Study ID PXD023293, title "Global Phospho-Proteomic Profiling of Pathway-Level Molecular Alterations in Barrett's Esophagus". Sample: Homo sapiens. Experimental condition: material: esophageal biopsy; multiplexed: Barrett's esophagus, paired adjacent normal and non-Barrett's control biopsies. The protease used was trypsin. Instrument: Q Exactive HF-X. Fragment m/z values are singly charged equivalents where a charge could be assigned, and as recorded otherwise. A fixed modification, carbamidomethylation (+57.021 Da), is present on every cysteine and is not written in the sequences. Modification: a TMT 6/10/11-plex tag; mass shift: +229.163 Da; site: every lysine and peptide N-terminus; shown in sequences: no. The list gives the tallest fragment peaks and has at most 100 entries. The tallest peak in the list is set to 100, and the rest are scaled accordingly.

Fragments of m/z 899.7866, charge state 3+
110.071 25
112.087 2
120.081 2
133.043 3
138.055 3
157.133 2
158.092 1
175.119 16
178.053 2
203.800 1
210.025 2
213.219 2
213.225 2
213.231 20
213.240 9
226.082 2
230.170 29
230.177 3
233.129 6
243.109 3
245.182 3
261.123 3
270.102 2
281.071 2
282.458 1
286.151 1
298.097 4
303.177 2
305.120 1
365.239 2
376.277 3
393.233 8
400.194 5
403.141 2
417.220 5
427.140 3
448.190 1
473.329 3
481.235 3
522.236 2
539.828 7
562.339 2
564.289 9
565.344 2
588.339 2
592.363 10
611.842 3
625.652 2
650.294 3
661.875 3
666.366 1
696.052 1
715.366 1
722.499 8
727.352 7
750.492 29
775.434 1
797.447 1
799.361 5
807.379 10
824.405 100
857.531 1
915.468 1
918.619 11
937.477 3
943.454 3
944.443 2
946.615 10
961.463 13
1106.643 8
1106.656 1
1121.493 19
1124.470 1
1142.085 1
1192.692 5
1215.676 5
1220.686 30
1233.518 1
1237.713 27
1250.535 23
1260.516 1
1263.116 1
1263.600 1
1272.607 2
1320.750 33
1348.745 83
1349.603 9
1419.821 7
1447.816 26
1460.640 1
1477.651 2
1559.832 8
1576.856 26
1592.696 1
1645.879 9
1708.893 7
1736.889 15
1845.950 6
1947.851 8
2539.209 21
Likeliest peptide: YKPVCNQVECHPYFNQR
Certainty: very high
Modified residues: only the fixed ones
Calculated mass: 2696.3357 Da
Error: +0.8 ppm
Intensity explained: 78%
Bond coverage: 15 of 16
Order not fixed by the main ion series: P3-V4
Marked peaks: 175.119 -> y1, 303.177 -> y2, 417.220 -> y3, 564.289 -> y4, 727.352 -> y5, 824.405 -> y6, 961.463 -> y7, 481.235 -> y7²⁺, 1121.493 -> y8, 1250.535 -> y9, 1349.603 -> y10, 1477.651 -> y11, 1947.851 -> y15, 393.233 -> b1, 750.492 -> b2, 946.615 -> b4, 1106.643 -> b5, 1220.686 -> b6, 1348.745 -> b7, 1447.816 -> b8, 1576.856 -> b9, 1736.889 -> b10, 937.477 -> b11²⁺, 158.092 -> y1-NH3, 286.151 -> y2-NH3, 400.194 -> y3-NH3, 807.379 -> y6-NH3, 944.443 -> y7-NH3, 1233.518 -> y9-NH3, 1460.640 -> y11-NH3, 666.366 -> b7-NH3²⁺, 1559.832 -> b9-NH3, 365.239 -> a1, 722.499 -> a2, 918.619 -> a4, 1192.692 -> a6, 1320.750 -> a7, 1419.821 -> a8, 1708.893 -> a10, 233.129 -> internal PY-CO, 243.109 -> internal NQ, 261.123 -> internal PY, 270.102 -> internal CH-CO, 298.097 -> internal CH, 403.141 -> internal CNQ, 427.140 -> internal ECH, 522.236 -> internal PYFN, 650.294 -> internal PYFNQ, 110.071 -> Imm-H, 112.087 -> Imm-R-NH3, 120.081 -> Imm-F, 133.043 -> Imm-C(cam), 230.170 -> intact tag